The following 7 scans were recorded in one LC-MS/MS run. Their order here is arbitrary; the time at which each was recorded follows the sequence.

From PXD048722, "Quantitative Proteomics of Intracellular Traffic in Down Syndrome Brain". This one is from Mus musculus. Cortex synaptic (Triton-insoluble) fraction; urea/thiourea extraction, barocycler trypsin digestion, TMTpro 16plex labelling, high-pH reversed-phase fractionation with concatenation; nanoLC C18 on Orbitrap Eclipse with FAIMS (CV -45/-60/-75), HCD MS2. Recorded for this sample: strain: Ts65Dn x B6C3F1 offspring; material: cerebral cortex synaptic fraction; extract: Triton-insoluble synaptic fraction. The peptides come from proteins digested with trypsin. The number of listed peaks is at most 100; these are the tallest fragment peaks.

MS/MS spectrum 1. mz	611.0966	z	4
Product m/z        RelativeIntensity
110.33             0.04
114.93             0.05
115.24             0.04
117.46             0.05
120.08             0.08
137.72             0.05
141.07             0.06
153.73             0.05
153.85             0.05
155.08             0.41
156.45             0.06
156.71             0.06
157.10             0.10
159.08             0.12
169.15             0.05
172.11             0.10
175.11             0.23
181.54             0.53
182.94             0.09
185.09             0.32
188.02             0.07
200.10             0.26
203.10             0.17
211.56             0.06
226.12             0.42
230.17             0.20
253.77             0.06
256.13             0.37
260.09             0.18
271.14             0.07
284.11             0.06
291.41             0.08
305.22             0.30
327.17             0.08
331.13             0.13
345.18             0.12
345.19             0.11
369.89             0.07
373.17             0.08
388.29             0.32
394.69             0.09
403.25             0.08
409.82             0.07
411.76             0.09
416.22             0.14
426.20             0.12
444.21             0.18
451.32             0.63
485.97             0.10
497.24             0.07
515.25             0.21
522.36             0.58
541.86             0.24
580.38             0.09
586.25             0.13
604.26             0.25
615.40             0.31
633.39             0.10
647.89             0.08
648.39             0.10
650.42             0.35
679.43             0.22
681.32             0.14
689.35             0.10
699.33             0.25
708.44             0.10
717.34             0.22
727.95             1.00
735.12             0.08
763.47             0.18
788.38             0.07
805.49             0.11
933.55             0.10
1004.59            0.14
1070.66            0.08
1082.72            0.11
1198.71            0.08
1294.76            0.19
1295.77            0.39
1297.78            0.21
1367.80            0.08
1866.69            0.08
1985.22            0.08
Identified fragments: y1 +K(+304.21) at 451.32, y2 +A at 522.36, y3 +Q at 650.42, y4 +K(+304.21) at 1082.72, y4++ at 541.86, y5++ +F at 615.40, y7++ +GA at 679.43, y8++ +P at 727.95, y9++ +A at 763.47, b2 +TT at 203.10, b4 +AA at 345.18, b7 +SGD at 604.26, b8 +L at 717.34, b9 +A at 788.38, y3-NH3 at 633.39, b2-H2O at 185.09, b3-H2O at 256.13, b4-H2O at 327.17, b7-H2O at 586.25, b8-H2O at 699.33, a2 at 175.11, a8 at 689.35, int AS-H2O at 141.07, int PG at 155.08, int AS at 159.08, int AQ-CO at 172.11, int AQ at 200.10, int APG at 226.12, int SGD at 260.09, int AQA at 271.14, int ASGD at 331.13, int SGDL at 373.17, int FK(+304.21) at 580.38, int FK(+304.21)Q at 708.44, int PGAFK(+304.21) at 805.49, int PGAFK(+304.21)Q at 933.55, imm(F) at 120.08, whole tag at 305.22
Possible peptides:
* TTAASGDLAQAPGAFK(+304.21)QAK(+304.21) (prob. 0.99)
Eluted at 99.5 min

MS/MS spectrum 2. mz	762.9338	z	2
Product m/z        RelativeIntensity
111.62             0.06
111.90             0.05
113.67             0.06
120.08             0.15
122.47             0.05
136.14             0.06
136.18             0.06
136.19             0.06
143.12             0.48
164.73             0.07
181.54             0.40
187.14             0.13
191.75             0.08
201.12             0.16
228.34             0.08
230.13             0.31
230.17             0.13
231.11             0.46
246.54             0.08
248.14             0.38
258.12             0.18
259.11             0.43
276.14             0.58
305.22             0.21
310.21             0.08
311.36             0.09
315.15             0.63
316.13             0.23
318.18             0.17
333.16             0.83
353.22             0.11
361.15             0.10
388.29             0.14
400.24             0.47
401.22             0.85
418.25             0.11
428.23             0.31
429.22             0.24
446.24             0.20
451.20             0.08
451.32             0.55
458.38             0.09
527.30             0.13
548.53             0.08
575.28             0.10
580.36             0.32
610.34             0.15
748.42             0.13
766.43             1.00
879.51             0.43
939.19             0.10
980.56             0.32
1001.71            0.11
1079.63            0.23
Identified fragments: y1 +K(+304.21) at 451.32, y2 +E at 580.36, y4 +GE at 766.43, y5 +I at 879.51, y6 +T at 980.56, y7 +V at 1079.63, b2 +QF at 276.14, b3 +G at 333.16, b4 +I at 446.24, y4-H2O at 748.42, b2-H2O at 258.12, b2-NH3 at 259.11, b3-H2O at 315.15, b3-NH3 at 316.13, b4-H2O at 428.23, b4-NH3 at 429.22, b5-H2O at 527.30, a2 at 248.14, a4 at 418.25, int VT at 201.12, int FGI at 318.18, imm(F) at 120.08, whole tag at 305.22
Possible peptides:
* QFGIVTIGEEK(+304.21) (prob. 0.99)
Eluted at 133.3 min

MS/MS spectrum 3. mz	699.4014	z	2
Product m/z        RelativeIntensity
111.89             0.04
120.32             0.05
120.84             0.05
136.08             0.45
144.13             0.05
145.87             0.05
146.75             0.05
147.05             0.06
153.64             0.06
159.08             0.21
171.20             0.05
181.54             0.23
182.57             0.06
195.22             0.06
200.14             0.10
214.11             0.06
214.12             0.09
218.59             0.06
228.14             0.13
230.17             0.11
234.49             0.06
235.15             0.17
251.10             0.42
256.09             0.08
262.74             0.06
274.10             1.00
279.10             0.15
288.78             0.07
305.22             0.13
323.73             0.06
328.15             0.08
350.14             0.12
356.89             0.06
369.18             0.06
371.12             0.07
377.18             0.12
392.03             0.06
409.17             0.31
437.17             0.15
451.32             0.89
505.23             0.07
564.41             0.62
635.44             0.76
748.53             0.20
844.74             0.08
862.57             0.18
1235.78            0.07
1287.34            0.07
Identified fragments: y1 +K(+304.21) at 451.32, y2 +L at 564.41, y3 +A at 635.44, y4 +L at 748.53, y5 +N at 862.57, b2 +SA at 159.08, b3 +D at 274.10, b4 +Y at 437.17, b3-H2O at 256.09, a4 at 409.17, int NL-CO at 200.14, int VN at 214.12, int NL at 228.14, int DY-CO at 251.10, int DY at 279.10, int ADY at 350.14, int YVN at 377.18, imm(Y) at 136.08, whole tag at 305.22
Possible peptides:
* SADYVNLALK(+304.21) (prob. 0.99)
Eluted at 124.4 min

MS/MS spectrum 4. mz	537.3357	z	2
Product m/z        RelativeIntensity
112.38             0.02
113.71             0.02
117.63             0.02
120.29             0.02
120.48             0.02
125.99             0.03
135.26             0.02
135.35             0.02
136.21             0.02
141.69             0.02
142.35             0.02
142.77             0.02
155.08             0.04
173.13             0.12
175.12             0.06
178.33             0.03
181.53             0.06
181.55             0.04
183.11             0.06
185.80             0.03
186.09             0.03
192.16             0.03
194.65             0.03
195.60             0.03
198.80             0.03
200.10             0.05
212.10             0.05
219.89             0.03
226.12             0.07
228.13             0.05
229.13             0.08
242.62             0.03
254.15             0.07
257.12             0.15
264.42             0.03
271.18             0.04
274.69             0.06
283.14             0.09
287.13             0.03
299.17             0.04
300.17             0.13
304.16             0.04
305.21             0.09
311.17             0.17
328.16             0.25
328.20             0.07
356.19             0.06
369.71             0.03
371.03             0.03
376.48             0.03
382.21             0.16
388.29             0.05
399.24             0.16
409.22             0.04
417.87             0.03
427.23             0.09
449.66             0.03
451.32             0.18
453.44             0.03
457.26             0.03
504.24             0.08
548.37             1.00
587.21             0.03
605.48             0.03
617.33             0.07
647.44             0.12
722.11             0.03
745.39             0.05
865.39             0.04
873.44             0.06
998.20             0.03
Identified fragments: y1 +K(+304.21) at 451.32, y2 +P at 548.37, y3 +V at 647.44, b3 +AGA at 200.10, b4 +G at 257.12, b5 +A at 328.16, b6 +V at 427.23, b6-H2O at 409.22, a4 at 229.13, a5 at 300.17, a6 at 399.24, int GAG at 186.09, int GAV at 228.13, int AGAV at 299.17, whole tag at 305.21
Possible peptides:
* AGAGAVVPK(+304.21) (prob. 0.99)
Eluted at 55.8 min

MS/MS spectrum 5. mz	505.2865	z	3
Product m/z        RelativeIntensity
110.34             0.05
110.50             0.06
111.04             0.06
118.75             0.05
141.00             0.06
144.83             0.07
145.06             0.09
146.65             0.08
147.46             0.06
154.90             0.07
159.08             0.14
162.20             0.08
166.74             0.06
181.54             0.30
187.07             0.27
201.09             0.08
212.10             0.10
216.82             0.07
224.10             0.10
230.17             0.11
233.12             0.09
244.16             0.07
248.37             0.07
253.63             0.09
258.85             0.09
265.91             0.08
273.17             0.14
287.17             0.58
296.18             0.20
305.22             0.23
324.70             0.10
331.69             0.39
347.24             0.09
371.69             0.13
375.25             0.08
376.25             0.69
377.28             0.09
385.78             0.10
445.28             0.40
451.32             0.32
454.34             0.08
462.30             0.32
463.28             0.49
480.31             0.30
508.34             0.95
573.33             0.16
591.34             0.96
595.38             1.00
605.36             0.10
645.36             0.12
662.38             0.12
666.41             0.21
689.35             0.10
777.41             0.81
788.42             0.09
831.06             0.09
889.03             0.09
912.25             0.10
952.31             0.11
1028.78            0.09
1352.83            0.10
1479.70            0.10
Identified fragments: y1 +K(+304.21) at 451.32, y2 +G at 508.34, y3 +S at 595.38, y4 +A at 666.41, b1 +(+304.21)-A at 376.25, b2 +S at 463.28, b3 +Q at 591.34, b4 +A at 662.38, b5 +D at 777.41, y4-H2O++ at 324.70, b2-H2O at 445.28, b3-H2O at 573.33, b4-NH3 at 645.36, int SG at 145.06, int AS at 159.08, int AD at 187.07, whole tag at 305.22
Possible peptides:
* (+304.21)-ASQADAASGK(+304.21) (prob. 0.99)
Eluted at 40.1 min

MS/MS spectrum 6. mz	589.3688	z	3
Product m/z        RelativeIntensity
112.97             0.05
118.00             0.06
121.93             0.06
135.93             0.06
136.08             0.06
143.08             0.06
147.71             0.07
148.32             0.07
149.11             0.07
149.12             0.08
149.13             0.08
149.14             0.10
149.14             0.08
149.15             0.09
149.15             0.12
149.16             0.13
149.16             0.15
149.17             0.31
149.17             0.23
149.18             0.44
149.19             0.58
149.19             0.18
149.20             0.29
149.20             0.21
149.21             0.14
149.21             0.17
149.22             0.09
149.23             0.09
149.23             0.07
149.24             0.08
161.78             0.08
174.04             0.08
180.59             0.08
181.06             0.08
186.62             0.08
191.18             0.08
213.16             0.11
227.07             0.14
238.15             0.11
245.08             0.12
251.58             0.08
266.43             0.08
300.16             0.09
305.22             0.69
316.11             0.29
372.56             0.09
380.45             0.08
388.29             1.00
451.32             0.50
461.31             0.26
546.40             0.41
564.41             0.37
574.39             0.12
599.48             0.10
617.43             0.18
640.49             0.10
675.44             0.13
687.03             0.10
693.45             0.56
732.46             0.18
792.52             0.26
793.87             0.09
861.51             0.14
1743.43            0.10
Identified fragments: y1 +K(+304.21) at 451.32, y2 +L at 564.41, y3 +E at 693.45, y4 +V at 792.52, b2 +ED at 245.08, b3 +A at 316.11, b5 +LK(+304.21) at 861.51, y2-H2O at 546.40, y3-H2O at 675.44, b2-H2O at 227.07, int DAL at 300.16, int ALK(+304.21) at 617.43, int DALK(+304.21) at 732.46, whole tag at 305.22
Possible peptides:
* EDALK(+304.21)LVELK(+304.21) (prob. 0.99)
Eluted at 145.1 min

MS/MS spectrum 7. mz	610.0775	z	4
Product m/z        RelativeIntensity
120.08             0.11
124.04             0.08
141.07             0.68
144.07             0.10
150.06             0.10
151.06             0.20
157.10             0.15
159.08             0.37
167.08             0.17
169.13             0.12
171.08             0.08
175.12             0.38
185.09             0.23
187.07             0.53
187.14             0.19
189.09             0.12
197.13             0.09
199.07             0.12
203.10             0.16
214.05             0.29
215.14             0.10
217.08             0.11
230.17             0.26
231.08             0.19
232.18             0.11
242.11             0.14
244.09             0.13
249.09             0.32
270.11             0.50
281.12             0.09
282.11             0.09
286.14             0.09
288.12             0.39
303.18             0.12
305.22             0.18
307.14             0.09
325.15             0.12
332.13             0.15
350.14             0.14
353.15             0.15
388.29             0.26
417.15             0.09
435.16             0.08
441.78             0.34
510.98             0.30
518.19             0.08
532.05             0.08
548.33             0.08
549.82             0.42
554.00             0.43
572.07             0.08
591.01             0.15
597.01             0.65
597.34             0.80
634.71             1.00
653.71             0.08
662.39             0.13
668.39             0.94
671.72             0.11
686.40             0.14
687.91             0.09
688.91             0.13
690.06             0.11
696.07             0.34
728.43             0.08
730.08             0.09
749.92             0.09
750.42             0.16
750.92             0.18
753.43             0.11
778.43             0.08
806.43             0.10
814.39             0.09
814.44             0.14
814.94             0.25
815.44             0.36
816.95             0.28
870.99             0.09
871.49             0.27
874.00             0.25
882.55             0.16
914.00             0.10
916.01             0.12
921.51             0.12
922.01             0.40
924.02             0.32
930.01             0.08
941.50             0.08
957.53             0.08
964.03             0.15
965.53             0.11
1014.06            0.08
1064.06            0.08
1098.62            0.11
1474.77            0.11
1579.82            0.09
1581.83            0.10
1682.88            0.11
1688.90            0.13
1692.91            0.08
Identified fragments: y1 +R at 175.12, y2 +Q at 303.18, y4 +FK(+304.21) at 882.55, y4++ at 441.78, y6 +SE at 1098.62, y6++ at 549.82, y7+++ +K(+304.21) at 510.98, y8+++ +E at 554.00, y9+++ +E at 597.01, y10+++ +L at 634.71, y11+++ +T at 668.39, b2 +AD at 187.07, b3 +T at 288.12, b4 +M(+15.99) at 435.16, b3-H2O at 270.11, b4-H2O at 417.15, b5-H2O at 518.19, a2 at 159.08, int TM(+15.99)T-H2O at 332.13, int TM(+15.99)T at 350.14, int EEK(+304.21)S at 778.43, imm(F) at 120.08, whole tag at 305.22, y9+++ iso1 at 597.34
Possible peptides:
* ADTM(+15.99)TLEEK(+304.21)SEFK(+304.21)QR (prob. 0.99)
Eluted at 75.1 min